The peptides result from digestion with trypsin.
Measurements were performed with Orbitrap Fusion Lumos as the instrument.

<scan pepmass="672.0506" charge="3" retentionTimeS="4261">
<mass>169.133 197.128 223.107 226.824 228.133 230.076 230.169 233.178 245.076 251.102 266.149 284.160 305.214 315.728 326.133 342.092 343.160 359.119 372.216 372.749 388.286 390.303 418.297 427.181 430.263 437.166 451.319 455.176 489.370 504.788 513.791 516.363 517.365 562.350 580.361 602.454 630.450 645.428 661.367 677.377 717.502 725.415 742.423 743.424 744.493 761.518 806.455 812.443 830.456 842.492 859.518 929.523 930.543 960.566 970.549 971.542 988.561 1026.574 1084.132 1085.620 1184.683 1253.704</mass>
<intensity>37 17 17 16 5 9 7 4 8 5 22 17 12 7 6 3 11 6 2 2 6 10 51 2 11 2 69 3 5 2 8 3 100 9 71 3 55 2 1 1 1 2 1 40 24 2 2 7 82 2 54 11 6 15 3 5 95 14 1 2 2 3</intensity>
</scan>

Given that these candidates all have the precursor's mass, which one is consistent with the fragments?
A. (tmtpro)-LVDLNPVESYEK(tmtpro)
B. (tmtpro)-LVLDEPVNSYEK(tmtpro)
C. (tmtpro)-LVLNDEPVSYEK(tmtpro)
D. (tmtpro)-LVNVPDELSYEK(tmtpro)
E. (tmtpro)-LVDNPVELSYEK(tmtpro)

Candidate C, (tmtpro)-LVLNDEPVSYEK(tmtpro).

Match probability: 99%
Peak assignments:
mz,ion
517.365,b2
988.561,b6
830.456,y4
580.361,y2
451.319,y1
630.450,b3
859.518,b5
418.297,b1
743.424,y3
169.133,internal-PV-CO
744.493,b4
266.149,internal-PVS-H2O
223.107,internal-SY-CO
284.160,internal-PVS
197.128,internal-PV
960.566,a6
1026.574,y6
305.214,whole tag
929.523,y5
343.160,internal-LND
390.303,a1
230.076,internal-ND
562.350,y2-H2O
245.076,internal-DE
513.791,y6++
812.443,y4-H2O
359.119,internal-NDE
489.370,a2
228.133,internal-LN
251.102,internal-SY
971.542,b6-NH3
602.454,a3
1253.704,b9-H2O
970.549,b6-H2O
372.216,y3++
842.492,b5-NH3
504.788,y6-H2O++
1184.683,b8
725.415,y3-H2O
1085.620,b7